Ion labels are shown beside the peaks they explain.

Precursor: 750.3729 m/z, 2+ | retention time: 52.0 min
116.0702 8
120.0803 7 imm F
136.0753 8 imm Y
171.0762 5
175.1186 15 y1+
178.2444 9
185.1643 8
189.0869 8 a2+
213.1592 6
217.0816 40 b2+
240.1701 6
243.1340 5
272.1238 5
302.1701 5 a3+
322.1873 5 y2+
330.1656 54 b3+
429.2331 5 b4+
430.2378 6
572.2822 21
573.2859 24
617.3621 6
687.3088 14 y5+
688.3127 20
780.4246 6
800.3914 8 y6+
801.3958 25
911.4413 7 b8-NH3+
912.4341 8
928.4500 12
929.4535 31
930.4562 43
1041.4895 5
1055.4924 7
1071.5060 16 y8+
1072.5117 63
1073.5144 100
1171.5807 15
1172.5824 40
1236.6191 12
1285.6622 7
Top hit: TDLVE[+14.0157]QIDSYFR (0.90)
Modified residues: methylation on E5
Chemical formula: C67H102N16O23
Calculated monoisotopic mass: 1498.7304 Da
Mass error: +0.6 ppm
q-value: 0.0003
Order not shown by the fragments: T1-D2, E5-Q6, D8-Y10

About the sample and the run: The sample is from Prevotella intermedia ATCC 25611 = DSM 20706. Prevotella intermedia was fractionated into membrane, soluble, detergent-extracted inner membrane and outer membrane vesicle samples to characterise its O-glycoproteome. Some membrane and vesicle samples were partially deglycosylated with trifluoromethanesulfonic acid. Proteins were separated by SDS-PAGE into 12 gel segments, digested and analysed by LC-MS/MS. Experimental condition: strain: ATCC 25611. Digested with trypsin. Instrument and fragmentation method: Orbitrap Fusion Lumos, HCD.